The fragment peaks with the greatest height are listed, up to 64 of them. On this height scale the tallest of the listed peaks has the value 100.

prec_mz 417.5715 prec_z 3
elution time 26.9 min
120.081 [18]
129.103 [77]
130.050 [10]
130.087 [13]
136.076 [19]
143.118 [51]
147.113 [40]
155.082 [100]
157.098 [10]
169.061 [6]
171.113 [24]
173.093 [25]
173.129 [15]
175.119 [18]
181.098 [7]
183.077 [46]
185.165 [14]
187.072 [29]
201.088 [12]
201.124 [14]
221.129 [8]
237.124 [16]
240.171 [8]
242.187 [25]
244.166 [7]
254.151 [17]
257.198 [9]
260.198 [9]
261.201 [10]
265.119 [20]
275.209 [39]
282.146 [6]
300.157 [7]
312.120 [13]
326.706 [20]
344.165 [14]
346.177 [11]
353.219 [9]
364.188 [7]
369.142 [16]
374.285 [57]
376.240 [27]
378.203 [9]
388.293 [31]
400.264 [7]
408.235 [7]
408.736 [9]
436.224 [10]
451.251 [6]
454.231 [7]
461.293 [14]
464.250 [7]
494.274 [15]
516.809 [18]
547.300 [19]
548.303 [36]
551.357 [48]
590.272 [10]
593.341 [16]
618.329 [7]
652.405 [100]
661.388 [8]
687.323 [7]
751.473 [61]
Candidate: EAEGIVTYLKK
Reliability: confident
PTMs: none; Molecular formula: C57H95N13O18; Theoretical neutral mass: 1249.6918 Da; Precursor mass error: +0.7 ppm; Bond coverage: 8 of 10; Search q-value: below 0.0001; Neutral mass: 1249.693 Da
Peak identities: 147.113 is y_1+; 275.209 is y_2+; 388.293 is y_3+; 551.357 is y_4+; 652.405 is y_5+; 326.706 is y_5++; 751.473 is y_6+; 376.240 is y_6++; 461.293 is y_8++; 201.088 is b_2+; 129.103 is y_1-H2O+; 130.087 is y_1-NH3+; 257.198 is y_2-H2O+; 516.809 is y_9-H2O++; 183.077 is b_2-H2O+; 312.120 is b_3-H2O+; 369.142 is b_4-H2O+; 173.093 is a_2+; 282.146 is int. EGI-H2O; 300.157 is int. EGI; 346.177 is int. VTY-H2O; 364.188 is int. VTY; 378.203 is int. TYL; 136.076 is immonium Y

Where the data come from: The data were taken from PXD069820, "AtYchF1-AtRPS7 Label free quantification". Species: Arabidopsis thaliana. Sample conditions: material: whole seedlings; time: 11 days old. The sample was digested using trypsin. The fragmentation method was HCD, and the measurements were made on Orbitrap Fusion Lumos.